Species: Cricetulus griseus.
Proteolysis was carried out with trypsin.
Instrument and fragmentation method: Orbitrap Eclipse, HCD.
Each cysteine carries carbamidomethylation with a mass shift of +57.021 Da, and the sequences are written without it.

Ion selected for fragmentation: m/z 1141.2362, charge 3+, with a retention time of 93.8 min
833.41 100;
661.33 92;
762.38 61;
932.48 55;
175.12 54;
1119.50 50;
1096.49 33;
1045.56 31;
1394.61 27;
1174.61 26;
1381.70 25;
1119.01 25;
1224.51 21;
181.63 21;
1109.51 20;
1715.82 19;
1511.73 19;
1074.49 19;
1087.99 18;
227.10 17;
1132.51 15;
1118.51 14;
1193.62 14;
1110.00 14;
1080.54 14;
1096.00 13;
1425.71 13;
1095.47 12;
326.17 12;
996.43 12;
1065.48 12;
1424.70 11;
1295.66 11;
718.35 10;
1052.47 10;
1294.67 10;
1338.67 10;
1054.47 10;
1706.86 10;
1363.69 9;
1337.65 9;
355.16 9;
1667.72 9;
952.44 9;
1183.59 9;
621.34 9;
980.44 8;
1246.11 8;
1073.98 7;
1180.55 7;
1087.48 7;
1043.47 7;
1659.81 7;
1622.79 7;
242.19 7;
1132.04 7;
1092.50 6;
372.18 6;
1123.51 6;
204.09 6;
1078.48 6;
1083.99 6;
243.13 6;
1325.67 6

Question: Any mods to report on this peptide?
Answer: Modifications to report: none.

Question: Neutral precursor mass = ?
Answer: 3420.687 Da, i.e. (m/z − 1.00728) × 3.

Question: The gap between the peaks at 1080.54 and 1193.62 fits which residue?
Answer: The difference is 113.08, which corresponds to leucine or isoleucine (L/I), residue mass 113.08.

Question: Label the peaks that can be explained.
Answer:
- y8, 833.41
- y6, 661.33
- y7, 762.38
- y9, 932.48
- y1, 175.12
- y10, 1045.56
- y11, 1174.61
- b12, 1381.70
- y16, 1715.82
- y14, 1511.73
- internal PE, 227.10
- b10, 1193.62
- b9, 1080.54
- y13 iso1, 1425.71
- internal PEV, 326.17
- y13, 1424.70
- b11, 1294.67
- b15, 1706.86
- b12-H2O, 1363.69
- internal PEQ, 355.16
- b21-NH3^2, 1180.55
- b2, 242.19
- internal EL, 243.13

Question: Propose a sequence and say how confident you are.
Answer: LKPEQFSSYLTSPEVGFSSYELVATPSNTSR
ID confidence: 99%

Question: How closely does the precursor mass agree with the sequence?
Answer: The calculated m/z equals 1141.2315; accordingly, the error equals +4.2 ppm.